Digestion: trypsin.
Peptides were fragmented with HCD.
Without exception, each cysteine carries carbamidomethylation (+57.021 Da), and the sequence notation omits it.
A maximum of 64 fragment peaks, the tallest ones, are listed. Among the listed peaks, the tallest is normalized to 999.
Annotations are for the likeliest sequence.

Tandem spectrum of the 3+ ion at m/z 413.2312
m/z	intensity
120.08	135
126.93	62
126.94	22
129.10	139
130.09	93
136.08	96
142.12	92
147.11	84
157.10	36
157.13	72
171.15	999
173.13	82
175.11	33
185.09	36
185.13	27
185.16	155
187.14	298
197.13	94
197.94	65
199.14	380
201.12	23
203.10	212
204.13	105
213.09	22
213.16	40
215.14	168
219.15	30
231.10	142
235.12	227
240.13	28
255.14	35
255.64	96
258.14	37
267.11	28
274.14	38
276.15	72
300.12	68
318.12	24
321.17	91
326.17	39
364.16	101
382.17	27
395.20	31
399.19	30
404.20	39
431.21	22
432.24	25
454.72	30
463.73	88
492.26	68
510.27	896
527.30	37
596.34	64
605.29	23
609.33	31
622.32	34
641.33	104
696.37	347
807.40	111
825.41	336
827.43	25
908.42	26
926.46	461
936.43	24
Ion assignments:
147.11 y(1) +K
276.15 y(2) +E
510.27 y(4) +PH
255.64 y(4)^2
609.33 y(5) +V
696.37 y(6) +S
825.41 y(7) +E
926.46 y(8) +T
463.73 y(8)^2
199.14 b(2) +VV
129.10 y(1)-18
130.09 y(1)-17
258.14 y(2)-18
492.26 y(4)-18
807.40 y(7)-18
404.20 y(7)-18^2
454.72 y(8)-18^2
171.15 a(2)
185.16 internal-VI-28
187.14 internal-IT-28
197.13 internal-VP
203.10 internal-TE-28
213.09 internal-TE-18
213.16 internal-VI
215.14 internal-IT
231.10 internal-TE
235.12 internal-PH
267.11 internal-HE
364.16 internal-PHE
431.21 internal-ITES
Candidate: VVITESVPHEK
Confidence: 99%
PTMs: none | Molecular formula: C55H92N14O18 | Intensity explained: 77% | Cleavages seen: 8 of 10 | Protein match: Alpha-adducin (Add1, A0A2B4SGI5) | Residues: 482-492 | Species: Stylophora pistillata | Order not fixed by the main ion series: P8-H9